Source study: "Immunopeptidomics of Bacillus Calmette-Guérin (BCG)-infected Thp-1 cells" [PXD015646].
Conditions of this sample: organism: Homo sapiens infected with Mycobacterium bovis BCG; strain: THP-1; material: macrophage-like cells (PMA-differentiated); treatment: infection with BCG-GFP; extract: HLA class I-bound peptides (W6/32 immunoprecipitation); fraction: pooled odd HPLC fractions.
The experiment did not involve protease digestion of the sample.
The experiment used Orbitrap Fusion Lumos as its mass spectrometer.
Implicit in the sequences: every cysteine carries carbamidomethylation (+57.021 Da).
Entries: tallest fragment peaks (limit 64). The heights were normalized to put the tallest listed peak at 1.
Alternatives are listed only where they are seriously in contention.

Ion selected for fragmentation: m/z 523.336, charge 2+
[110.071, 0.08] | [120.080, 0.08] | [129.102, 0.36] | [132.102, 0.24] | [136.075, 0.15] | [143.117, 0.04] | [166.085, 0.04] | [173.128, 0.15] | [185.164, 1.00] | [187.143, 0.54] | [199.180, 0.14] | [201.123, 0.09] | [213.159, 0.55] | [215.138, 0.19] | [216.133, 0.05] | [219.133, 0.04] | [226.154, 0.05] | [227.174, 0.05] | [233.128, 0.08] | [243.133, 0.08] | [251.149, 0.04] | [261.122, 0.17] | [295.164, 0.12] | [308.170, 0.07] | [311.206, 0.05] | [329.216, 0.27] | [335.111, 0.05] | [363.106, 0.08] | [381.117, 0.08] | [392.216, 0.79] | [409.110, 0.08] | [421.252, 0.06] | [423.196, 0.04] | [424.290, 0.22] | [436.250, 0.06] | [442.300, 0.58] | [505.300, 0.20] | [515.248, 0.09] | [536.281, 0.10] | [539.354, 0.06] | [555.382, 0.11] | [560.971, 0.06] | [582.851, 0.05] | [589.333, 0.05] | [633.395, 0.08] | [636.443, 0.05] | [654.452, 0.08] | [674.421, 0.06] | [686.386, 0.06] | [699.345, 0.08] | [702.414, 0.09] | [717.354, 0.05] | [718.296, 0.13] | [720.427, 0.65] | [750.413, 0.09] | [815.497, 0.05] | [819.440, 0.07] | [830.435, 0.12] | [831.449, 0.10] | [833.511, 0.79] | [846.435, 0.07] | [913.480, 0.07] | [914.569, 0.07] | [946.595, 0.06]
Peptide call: VLISKLPYI (almost certain, 99%)
PTMs: none; Formula: C52H88N10O12; Theoretical neutral mass: 1044.6583 Da; Backbone bonds with an ion: 8 of 8; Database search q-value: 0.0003; Observed mass: 1044.657 Da; Residues whose order the peaks leave open: none
Labelled peaks: y1 132.102; y2 295.164; y3 392.216; y4 505.300; y5 633.395; y6 720.427; y7 833.511; y8 946.595; b2 213.159; b6 654.452; b8 914.569; y6-H2O 702.414; y7-H2O 815.497; b6-H2O 636.443; a2 185.164; internal IS-CO 173.128; internal LI-CO 199.180; internal IS 201.123; internal SK 216.133; internal LI 227.174; internal PY-CO 233.128; internal PY 261.122; internal ISK-H2O 311.206; internal ISK 329.216; internal LISK 442.300; immonium Y 136.075